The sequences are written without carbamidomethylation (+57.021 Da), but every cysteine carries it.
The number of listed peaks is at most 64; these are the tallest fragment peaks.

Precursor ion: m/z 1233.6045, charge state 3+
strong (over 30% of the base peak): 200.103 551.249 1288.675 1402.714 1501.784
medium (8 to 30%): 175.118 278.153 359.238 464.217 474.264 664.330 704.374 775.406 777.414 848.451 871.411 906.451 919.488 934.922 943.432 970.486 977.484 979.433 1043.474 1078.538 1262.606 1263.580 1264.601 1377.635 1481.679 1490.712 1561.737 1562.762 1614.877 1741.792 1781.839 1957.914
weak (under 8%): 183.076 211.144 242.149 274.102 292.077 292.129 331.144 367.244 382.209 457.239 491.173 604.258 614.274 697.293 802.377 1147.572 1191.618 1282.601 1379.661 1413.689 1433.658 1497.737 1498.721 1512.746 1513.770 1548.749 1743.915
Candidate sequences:
- AQMCIPLRPDISDEDGSAQIVNPLTAMAMVDIAR, confident, 99%
Chemical formula: C155H260N44O52S4
Calculated monoisotopic mass: 3697.7936 Da
Mass error: -0.5 ppm
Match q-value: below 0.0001
Species: Ruegeria pomeroyi
Precursor neutral mass: 3697.792 Da
Order not shown by the fragments: A1-Q2, P6-R8, P9-D13, E14-D15, G16-S17, A18-Q19, M29-V30, I32-A33
Peak labels: 175.12 [y1], 183.08 [b2-NH3], 200.10 [b2], 211.14 [int. IP], 242.15 [int. QI], 292.08 [int. MC], 331.14 [b3], 359.24 [y3], 367.24 [int. PLR], 457.24 [y4-NH3], 474.26 [y4], 491.17 [b4], 604.26 [b5], 704.37 [y6], 775.41 [y7], 906.45 [y8], 934.92 [b17-NH3++], 943.43 [b17++], 970.49 [b8], 977.48 [y9], 1078.54 [y10], 1191.62 [y11], 1288.68 [y12], 1402.71 [y13], 1497.74 [b13], 1501.78 [y14], 1614.88 [y15], 1741.79 [b15]
Likely co-fragmented peptide: AGENLETGVFNMGLAEEGVGYALDDNNAALISGEMK (3+), giving 278.15 [y2], 464.22 [y4], 551.25 [y5], 614.27 [b6], 664.33 [y6], 777.41 [y7], 848.45 [y8], 871.41 [b9], 919.49 [y9], 1147.57 [y11], 1262.61 [y12], 1377.64 [y13], 1490.71 [y14], 1781.84 [y17]

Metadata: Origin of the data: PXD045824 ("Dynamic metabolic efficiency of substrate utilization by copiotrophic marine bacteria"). Organisms in this study: Alteromonas macleodii and Ruegeria pomeroyi DSS-3. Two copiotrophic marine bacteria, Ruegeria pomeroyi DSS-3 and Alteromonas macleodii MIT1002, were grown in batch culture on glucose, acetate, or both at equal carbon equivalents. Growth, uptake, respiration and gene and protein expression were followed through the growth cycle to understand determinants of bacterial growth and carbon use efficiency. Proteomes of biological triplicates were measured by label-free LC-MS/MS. Experimental condition: strain: DSS-3; material: cells; medium: acetate. Protease used: trypsin. The mass spectrometer was Orbitrap Fusion.